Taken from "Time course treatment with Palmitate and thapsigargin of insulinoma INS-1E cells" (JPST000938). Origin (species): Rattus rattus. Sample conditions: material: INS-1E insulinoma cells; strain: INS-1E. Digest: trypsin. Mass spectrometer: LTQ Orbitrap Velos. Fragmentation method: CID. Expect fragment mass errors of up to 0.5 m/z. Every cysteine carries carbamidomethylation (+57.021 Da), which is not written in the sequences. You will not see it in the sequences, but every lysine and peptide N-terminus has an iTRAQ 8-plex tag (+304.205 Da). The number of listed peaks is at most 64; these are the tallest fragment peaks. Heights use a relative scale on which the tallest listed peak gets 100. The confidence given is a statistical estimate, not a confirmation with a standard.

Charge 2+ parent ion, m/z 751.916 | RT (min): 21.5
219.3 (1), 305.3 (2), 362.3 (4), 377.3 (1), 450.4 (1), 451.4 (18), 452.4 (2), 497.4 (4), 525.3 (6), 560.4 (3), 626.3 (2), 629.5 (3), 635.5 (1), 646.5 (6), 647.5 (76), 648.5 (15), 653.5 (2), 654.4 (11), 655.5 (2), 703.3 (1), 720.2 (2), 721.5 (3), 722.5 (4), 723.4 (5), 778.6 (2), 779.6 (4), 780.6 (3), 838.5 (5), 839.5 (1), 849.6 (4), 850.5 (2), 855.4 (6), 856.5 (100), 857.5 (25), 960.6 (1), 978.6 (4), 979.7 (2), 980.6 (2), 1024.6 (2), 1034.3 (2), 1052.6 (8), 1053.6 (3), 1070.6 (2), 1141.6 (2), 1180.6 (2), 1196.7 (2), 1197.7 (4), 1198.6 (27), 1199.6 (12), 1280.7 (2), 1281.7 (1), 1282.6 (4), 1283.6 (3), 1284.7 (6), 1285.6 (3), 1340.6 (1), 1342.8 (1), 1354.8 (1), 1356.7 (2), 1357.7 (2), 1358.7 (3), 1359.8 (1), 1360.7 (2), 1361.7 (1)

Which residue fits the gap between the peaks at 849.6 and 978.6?
The residue matching the gap of 129.0 is glutamate (E), residue mass 129.0.

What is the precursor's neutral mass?
1501.817 Da, from (m/z − 1.00728) × 2.

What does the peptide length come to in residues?
8 residues in total.

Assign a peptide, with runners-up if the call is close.
GYESDPVK
Estimated probability: 0.99
Competing matches: none found

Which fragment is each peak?
856.5 is b5; 647.5 is y3; 857.5 is b5 13C; 451.4 is y1; 648.5 is y3 13C; 654.4 is b3; 1052.6 is b7; 525.3 is b2; 723.4 is b4-H2O; 838.5 is b5-H2O; 849.6 is y5; 362.3 is b1; 978.6 is y6; 497.4 is a2; 1053.6 is b7 13C; 629.5 is y3-H2O; 452.4 is y1 13C; 1024.6 is a7; 979.7 is y6 13C; 655.5 is b3 13C; 850.5 is y5 13C; 839.5 is b5-H2O 13C